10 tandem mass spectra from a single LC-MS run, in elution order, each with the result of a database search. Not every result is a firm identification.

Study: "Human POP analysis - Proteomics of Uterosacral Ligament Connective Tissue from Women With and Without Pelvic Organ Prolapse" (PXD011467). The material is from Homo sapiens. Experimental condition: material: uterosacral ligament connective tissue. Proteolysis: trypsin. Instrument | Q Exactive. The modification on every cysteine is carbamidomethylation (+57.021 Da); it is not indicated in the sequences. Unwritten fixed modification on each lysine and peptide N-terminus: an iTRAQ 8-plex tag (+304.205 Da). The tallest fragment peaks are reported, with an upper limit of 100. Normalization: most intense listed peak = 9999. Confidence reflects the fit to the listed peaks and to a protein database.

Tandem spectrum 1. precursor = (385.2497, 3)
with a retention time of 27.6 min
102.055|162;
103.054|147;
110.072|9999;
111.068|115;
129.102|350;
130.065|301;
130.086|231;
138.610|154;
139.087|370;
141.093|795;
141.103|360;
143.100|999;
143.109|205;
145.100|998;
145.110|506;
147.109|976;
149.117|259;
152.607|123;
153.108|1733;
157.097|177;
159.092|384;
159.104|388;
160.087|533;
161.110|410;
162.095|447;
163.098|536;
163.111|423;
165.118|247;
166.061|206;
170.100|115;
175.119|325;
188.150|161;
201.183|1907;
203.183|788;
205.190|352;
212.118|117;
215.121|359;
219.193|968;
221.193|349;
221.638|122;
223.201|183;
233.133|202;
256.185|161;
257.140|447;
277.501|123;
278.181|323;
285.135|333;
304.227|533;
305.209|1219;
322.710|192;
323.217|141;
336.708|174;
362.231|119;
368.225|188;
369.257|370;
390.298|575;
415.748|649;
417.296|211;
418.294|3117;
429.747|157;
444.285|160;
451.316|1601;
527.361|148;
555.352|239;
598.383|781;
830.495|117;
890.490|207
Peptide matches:
  LHLPRGR picked at isotope +1 - tentative
Explained peaks: H immonium (110.07) | b1 (418.29) | y5 (598.38) | a1 (390.30) | y1 (175.12) | b2^2 (278.18) | b2 (555.35) | y6^2 (368.23) | a2 (527.36)

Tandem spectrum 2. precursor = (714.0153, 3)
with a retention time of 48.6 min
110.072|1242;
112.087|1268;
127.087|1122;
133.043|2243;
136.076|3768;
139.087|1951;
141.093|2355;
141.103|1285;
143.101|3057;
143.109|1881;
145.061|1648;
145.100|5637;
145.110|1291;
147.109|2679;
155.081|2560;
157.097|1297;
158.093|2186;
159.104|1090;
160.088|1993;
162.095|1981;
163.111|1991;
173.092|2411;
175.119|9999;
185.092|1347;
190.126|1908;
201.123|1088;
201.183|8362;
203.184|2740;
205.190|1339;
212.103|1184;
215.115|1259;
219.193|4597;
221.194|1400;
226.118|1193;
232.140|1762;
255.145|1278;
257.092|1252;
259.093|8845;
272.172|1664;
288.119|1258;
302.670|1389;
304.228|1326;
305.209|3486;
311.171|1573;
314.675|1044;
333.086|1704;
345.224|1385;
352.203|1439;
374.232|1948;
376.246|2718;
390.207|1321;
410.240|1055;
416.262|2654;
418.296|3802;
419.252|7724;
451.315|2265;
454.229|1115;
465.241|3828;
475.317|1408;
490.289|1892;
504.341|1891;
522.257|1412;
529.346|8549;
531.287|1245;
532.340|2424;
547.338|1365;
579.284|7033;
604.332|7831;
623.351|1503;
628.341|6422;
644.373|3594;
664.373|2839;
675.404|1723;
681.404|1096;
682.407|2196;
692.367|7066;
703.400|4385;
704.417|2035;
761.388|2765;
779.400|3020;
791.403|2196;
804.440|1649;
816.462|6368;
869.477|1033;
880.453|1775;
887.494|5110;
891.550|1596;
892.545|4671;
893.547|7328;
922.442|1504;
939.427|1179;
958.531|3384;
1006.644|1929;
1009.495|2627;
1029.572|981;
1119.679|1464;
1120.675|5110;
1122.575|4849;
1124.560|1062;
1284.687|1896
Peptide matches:
  CGGLSCN(deam)GAAATADLALGR - fairly confident
Molecular formula: C79[13C]7H146N27[15N]O31S2
Explained peaks: y1 (175.12) | y5 (529.35) | b4 (692.37) | b3 (579.28) | y8 (816.46) | y9 (887.49) | b1 (465.24) | y6 (644.37) | y10 (958.53) | b5 (779.40) | a4 (664.37) | b5-H2O (761.39) | y4 (416.26) | C(cam) immonium (133.04) | y1-NH3 (158.09) | y2 (232.14) | internal-CN(deam)G (333.09) | b2 (522.26) | y3 (345.22) | R-NH3 immonium (112.09) | y2-NH3 (215.12) | internal-TAD (288.12) | b6 (939.43) | y9-H2O (869.48) | y11 (1029.57)

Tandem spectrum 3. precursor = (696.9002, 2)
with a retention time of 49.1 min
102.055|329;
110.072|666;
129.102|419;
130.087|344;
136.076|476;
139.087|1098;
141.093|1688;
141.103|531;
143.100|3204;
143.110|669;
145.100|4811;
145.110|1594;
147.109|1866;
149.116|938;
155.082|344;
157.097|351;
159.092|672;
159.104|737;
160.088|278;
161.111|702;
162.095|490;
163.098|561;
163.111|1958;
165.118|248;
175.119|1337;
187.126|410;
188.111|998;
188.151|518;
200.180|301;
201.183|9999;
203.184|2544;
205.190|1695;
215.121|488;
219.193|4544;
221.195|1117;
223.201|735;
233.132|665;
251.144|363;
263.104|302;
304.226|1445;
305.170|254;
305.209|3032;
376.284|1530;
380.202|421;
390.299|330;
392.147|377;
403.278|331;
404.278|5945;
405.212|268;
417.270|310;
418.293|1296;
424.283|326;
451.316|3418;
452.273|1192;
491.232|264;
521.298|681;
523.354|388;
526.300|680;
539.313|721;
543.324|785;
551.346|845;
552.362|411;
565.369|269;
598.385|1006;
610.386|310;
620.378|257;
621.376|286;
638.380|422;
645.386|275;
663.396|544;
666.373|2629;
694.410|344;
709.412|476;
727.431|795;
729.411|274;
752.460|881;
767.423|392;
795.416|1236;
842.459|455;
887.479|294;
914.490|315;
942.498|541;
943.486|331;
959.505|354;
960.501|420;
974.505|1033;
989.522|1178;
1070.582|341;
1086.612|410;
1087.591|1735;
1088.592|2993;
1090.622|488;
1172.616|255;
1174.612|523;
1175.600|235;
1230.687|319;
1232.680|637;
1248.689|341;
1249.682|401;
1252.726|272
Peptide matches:
  LSSAWPGTLR picked at isotope +1 - leaning
Explained peaks: y1 (175.12) | b1 (418.29) | y9 (974.51) | y5 (543.32) | y5-NH3 (526.30) | W immonium (159.09) | b4 (663.40) | a1 (390.30) | y8 (887.48) | b4-H2O (645.39) | y6 (729.41)

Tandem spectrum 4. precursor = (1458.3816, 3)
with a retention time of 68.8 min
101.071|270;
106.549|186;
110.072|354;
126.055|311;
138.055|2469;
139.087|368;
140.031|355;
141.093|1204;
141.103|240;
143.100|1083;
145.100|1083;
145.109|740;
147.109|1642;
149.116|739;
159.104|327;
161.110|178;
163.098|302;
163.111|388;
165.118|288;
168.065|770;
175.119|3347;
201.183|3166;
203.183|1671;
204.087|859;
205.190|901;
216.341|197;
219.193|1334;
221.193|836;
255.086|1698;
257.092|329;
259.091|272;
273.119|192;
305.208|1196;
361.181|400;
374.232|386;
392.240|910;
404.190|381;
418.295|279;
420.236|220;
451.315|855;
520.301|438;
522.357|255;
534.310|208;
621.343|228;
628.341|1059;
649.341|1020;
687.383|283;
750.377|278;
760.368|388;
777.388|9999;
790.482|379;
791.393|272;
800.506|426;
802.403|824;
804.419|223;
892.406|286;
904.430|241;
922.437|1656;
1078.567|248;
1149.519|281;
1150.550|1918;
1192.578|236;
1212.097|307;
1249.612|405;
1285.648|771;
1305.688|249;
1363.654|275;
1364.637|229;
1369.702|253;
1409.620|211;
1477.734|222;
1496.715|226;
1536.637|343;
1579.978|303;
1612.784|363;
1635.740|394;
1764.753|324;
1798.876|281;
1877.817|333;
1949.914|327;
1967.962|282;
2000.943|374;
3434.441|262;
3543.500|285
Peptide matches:
  SQETGDLDVGGLQETDKIIEVEEEQEDPYLNDR picked at isotope +1 - leaning
  SQETGDLDVGGLQ(deam)ETDKIIEVEEEQEDPYLNDR - doubtful
Explained peaks (first sequence): y6 (777.39) | y1 (175.12) | b8 (1150.55) | b6 (922.44) | b3 (649.34) | b1 (392.24) | b2 (520.30) | b9 (1249.61) | y13 (1635.74) | y6-NH3 (760.37) | y3 (404.19) | y12 (1536.64) | y15 (1877.82) | b16 (1949.91) | y14 (1764.75) | y17^2 (1212.10) | y7 (892.41) | y9 (1149.52) | b4 (750.38) | b11 (1363.65) | Q immonium (101.07) | b6-H2O (904.43) | a3 (621.34) | y22-NH3^2 (1496.72) | y2-NH3 (273.12)

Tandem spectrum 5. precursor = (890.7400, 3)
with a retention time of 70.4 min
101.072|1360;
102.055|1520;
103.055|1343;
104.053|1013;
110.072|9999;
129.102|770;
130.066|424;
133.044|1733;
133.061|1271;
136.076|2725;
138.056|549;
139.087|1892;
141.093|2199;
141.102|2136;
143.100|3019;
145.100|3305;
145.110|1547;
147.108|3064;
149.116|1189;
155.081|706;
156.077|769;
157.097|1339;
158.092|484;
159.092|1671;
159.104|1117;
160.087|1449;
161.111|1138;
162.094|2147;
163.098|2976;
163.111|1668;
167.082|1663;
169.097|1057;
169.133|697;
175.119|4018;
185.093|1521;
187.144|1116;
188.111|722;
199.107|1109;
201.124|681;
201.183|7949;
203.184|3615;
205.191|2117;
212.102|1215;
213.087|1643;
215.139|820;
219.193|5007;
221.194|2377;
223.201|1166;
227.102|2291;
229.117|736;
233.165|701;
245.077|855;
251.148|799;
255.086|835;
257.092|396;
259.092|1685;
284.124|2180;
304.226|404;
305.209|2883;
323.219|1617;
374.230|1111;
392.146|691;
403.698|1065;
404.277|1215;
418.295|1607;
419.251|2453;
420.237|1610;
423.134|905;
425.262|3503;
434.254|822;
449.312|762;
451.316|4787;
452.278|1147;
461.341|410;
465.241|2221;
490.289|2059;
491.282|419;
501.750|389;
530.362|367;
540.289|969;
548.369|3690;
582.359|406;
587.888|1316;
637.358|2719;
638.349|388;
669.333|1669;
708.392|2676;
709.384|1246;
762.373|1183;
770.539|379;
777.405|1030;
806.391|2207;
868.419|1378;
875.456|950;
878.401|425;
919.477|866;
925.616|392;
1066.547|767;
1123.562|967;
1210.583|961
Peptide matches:
  NAFACFDEEASGFIHEDHLR picked at isotope +1 - tentative
  N(deam)AFACFDEEASGFIHEDHLR - doubtful
Explained peaks (first sequence): H immonium (110.07) | y1 (175.12) | y3 (425.26) | b3 (637.36) | b4 (708.39) | b1 (419.25) | y6 (806.39) | b2 (490.29) | C(cam) immonium (133.04) | y5 (669.33) | E immonium (102.06) | b5 (868.42) | y6^2 (403.70) | y4 (540.29) | y9 (1123.56) | y10 (1210.58) | internal-CFD (423.13) | y7 (919.48) | y8 (1066.55) | internal-FDE (392.15) | y1-NH3 (158.09)

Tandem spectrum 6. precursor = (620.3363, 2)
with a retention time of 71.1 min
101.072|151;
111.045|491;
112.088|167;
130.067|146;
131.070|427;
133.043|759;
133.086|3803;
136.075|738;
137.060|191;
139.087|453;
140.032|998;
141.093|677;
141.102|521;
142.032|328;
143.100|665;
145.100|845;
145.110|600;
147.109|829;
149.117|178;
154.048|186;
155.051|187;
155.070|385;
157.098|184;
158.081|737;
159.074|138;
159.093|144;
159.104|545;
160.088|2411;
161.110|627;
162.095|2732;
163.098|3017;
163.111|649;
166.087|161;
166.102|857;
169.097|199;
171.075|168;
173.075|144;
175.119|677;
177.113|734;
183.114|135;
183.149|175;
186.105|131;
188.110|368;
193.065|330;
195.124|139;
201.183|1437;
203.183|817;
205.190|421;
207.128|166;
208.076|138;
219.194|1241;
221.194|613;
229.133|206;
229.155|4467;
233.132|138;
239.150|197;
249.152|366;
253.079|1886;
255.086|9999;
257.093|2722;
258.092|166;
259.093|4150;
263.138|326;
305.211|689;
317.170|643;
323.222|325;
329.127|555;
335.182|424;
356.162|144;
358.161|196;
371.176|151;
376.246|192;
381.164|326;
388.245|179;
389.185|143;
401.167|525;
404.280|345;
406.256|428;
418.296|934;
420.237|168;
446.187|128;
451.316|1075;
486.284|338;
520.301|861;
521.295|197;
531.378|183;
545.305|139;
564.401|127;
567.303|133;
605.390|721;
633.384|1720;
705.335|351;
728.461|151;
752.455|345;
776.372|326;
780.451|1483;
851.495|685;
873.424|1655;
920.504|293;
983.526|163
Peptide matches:
  TGGLFACPL - leaning
Explained peaks: y2 (229.16) | b4 (633.38) | b5 (780.45) | b3 (520.30) | C(cam) immonium (133.04) | a4 (605.39) | tag ion (305.21) | b6 (851.50) | b1 (406.26) | a5 (752.46) | y3 (389.19)

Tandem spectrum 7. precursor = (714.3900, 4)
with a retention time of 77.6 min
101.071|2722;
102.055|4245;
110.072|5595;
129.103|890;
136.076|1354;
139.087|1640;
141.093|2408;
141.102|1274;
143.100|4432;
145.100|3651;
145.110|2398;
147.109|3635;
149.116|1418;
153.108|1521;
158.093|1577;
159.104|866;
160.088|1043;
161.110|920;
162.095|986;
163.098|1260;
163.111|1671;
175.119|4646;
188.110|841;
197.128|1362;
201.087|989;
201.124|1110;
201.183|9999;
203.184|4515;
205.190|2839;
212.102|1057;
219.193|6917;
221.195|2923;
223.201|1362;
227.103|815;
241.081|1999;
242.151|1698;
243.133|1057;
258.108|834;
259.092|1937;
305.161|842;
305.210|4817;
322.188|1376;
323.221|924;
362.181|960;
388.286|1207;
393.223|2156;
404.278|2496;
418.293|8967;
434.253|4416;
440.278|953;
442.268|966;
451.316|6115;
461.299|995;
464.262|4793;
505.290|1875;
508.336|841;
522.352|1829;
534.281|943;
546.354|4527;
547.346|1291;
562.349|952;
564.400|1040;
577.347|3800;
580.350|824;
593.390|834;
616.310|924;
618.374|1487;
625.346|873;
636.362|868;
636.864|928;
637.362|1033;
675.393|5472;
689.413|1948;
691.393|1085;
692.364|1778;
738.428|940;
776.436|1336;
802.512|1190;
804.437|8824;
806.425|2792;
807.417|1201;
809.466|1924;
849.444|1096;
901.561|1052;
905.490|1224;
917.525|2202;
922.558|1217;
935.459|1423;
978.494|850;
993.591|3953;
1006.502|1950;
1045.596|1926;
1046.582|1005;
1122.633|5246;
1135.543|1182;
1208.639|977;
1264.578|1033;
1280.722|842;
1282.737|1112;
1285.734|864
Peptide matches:
  LQEEIQLKEEAENN(deam)LAAFR - leaning
  LQEEIQLKEEAEN(deam)NLAAFR - doubtful
Explained peaks (first sequence): b1 (418.29) | b4 (804.44) | b3 (675.39) | y4 (464.26) | y1 (175.12) | b2 (546.35) | E immonium (102.06) | y5 (577.35) | y7 (806.43) | Q immonium (101.07) | b5 (917.53) | y3 (393.22) | y9 (1006.50) | b6 (1045.60) | y6 (692.36) | y1-NH3 (158.09) | y8 (935.46) | y2 (322.19) | y13^2 (905.49) | y10 (1135.54) | internal-KEE (691.39) | y11 (1264.58) | y2-NH3 (305.16)

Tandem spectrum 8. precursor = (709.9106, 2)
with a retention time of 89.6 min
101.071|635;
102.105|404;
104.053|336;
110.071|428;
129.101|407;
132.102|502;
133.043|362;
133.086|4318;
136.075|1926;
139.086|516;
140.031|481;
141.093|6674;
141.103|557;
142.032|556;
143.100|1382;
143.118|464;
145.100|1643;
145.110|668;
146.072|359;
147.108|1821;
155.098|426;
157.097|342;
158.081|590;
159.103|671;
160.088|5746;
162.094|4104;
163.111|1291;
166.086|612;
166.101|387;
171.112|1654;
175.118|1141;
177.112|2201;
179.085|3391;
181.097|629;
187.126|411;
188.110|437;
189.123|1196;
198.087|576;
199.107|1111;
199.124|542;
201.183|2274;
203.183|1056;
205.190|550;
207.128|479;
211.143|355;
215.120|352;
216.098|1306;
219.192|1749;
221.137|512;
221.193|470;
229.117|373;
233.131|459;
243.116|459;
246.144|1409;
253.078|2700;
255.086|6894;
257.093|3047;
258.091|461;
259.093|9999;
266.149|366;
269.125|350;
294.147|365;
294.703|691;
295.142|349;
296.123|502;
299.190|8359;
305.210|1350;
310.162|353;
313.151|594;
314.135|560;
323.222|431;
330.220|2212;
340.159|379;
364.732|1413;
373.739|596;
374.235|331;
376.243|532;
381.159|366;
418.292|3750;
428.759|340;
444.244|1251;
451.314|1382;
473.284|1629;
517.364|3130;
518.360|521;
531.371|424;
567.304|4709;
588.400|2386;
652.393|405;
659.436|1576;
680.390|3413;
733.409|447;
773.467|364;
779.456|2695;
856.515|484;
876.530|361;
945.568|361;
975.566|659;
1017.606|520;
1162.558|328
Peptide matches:
  FDLVPVPTNL - leaning
Explained peaks: b2 (567.30) | b3 (680.39) | b4 (779.46) | y2 (246.14) | tag ion (305.21) | y4 (444.24) | b6 (975.57) | y1 (132.10) | a3 (652.39) | y2-NH3 (229.12)

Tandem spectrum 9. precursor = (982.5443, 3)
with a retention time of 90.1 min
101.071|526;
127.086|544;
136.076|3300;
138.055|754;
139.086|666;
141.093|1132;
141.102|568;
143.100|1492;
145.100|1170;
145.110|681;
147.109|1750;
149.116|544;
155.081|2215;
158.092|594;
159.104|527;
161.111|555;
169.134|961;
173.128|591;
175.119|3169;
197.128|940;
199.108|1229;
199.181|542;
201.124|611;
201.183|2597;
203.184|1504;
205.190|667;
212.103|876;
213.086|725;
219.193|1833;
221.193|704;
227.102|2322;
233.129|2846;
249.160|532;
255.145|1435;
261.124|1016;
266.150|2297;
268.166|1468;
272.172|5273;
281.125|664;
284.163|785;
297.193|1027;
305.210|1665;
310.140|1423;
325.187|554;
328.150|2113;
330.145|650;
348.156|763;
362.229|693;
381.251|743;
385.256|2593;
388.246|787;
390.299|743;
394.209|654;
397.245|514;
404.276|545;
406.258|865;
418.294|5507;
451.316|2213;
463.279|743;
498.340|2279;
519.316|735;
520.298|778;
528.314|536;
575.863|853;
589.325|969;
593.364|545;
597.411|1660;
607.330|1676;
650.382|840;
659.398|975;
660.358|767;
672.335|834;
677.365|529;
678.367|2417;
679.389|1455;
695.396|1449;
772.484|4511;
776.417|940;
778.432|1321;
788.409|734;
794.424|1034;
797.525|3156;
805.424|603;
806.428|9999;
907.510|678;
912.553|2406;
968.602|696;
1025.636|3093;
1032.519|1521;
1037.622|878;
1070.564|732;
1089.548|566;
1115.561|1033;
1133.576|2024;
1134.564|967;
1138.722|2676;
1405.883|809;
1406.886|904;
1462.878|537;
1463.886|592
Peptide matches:
  TGGSAQPETPYSGPGLLIDSLVLLPR picked at isotope +3 - confident
Molecular formula: C125[13C]7H216N33[15N]O41
Explained peaks: b6 (806.43) | y2 (272.17) | Y immonium (136.08) | y1 (175.12) | y7 (797.53) | y9 (1025.64) | internal-PY-CO (233.13) | y10 (1138.72) | y3 (385.26) | b5 (678.37) | y8 (912.55) | internal-PE (227.10) | y4 (498.34) | internal-GP (155.08) | internal-PET (328.15) | b9 (1133.58) | b4 (607.33) | y5 (597.41) | b8 (1032.52) | internal-PGL (268.17) | y2-NH3 (255.15) | internal-PET-H2O (310.14) | a6 (778.43) | internal-TP (199.11) | b9-H2O (1115.56) | internal-PY (261.12) | b4-H2O (589.33) | y13 iso1 (1406.89) | internal-GPG (212.10) | b1 (406.26) | a5 (650.38) | y13 (1405.88) | b3 (520.30) | b5-H2O (660.36) | internal-PYS (348.16) | internal-PGLL (381.25) | b2 (463.28) | b6-H2O (788.41) | internal-PYS-H2O (330.15) | internal-SL (201.12) | y1-NH3 (158.09) | y14 iso1 (1463.89) | internal-SL-CO (173.13) | internal-GPGL (325.19) | internal-GP-CO (127.09) | y14 (1462.88) | Q immonium (101.07)

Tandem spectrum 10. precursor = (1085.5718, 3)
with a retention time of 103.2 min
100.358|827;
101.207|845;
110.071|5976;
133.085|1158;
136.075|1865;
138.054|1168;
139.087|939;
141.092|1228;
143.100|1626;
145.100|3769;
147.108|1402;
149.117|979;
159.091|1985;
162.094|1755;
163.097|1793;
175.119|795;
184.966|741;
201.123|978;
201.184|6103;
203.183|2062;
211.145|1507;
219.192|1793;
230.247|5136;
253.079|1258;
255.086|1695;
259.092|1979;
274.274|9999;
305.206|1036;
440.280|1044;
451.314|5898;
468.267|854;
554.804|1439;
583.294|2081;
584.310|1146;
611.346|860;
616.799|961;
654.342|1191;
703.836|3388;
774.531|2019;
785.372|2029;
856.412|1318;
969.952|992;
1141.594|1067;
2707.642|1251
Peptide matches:
  YDAMALGNHEFDNGVEGLIEPLLK picked at isotope +1 - fairly confident
Molecular formula: C132[13C]14H229N35[15N]2O44S
Explained peaks: H immonium (110.07) | y1 (451.31) | b10^2 (703.84) | b2 (583.29) | b4 (785.37) | y4 (774.53) | Y immonium (136.08) | b5 (856.41) | b3 (654.34) | a1 (440.28) | b15^2 (969.95) | b1 (468.27)